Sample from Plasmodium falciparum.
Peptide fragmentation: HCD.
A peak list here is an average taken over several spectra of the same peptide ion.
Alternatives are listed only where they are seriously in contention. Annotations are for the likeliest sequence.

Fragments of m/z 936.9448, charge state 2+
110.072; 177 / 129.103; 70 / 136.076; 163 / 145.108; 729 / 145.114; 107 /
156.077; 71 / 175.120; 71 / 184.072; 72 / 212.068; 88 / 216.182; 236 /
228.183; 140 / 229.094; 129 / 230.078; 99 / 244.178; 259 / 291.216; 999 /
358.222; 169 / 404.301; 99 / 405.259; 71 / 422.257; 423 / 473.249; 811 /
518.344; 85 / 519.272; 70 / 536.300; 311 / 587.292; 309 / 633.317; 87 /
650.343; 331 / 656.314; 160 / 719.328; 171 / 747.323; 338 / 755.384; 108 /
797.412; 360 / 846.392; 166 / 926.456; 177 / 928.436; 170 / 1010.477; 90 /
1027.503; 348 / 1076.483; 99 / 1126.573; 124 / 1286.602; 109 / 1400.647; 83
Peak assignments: 145.108 -> whole tag; 216.182 -> a1; 229.094 -> internal-NN; 230.078 -> internal-ND; 244.178 -> b1; 291.216 -> y1; 358.222 -> b2; 422.257 -> y2; 473.249 -> b3; 519.272 -> y3-NH3; 536.300 -> y3; 587.292 -> b4; 633.317 -> y4-NH3; 650.343 -> y4; 719.328 -> a5; 747.323 -> b5; 797.412 -> y5; 846.392 -> b6; 926.456 -> y6; 928.436 -> parent-NH3^2; 1010.477 -> y7-NH3; 1027.503 -> y7; 1076.483 -> b8; 1126.573 -> y8; 1286.602 -> y9; 1400.647 -> y10
Ranking:
* (itraq4)-VNDNC(cam)VTEFNNMK(itraq4): confident
Theoretical neutral mass: 1871.8750 Da
Bonds covered: 12 of 12
From protein: Cofilin/actin-depolymerizing factor homolog 1 (PFE0165w, Q8I467)
Location: 7-19
Taxon: Plasmodium falciparum
Order not fixed by the main ion series: none